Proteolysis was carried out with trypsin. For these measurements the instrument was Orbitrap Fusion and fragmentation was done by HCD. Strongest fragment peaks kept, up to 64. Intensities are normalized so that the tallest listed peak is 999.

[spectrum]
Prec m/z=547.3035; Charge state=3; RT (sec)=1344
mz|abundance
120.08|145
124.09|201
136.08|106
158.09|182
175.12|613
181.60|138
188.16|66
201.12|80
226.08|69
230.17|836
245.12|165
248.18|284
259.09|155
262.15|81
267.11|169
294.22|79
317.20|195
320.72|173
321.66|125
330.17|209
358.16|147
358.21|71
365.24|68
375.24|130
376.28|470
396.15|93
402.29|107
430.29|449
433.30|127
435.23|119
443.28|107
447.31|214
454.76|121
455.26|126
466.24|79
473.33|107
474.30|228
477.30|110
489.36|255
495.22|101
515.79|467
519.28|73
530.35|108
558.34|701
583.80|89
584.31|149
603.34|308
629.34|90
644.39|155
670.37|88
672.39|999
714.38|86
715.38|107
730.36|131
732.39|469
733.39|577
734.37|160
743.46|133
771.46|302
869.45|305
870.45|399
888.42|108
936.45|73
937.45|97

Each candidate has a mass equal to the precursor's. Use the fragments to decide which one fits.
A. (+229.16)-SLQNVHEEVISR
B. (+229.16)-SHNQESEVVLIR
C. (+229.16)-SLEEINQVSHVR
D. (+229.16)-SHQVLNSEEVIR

Pick A, (+229.16)-SLQNVHEEVISR. Matched fragment ions of the b and y series: 17 for A, 3 for B, 4 for C and 5 for D.

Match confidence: 99%
Annotation:
  175.12 y1 +R
  262.15 y2 +S
  375.24 y3 +I
  474.30 y4 +V
  603.34 y5 +E
  732.39 y6 +E
  869.45 y7 +H
  435.23 y7 2+
  317.20 b1 +(+229.16)-S
  430.29 b2 +L
  558.34 b3 +Q
  672.39 b4 +N
  771.46 b5 +V
  454.76 b6 2+ +H
  519.28 b7 2+ +E
  583.80 b8 2+ +E
  733.39 b11 2+ +VIS
  158.09 y1-NH3
  245.12 y2-NH3
  358.21 y3-NH3
  714.38 y6-H2O
  402.29 a2
  530.35 a3
  644.39 a4
  743.46 a5
  201.12 IS internal
  259.09 EE internal
  267.11 HE internal
  358.16 EEV internal
  396.15 HEE internal
  455.26 LQNV internal
  495.22 VHEE internal
  230.17 cleaved tag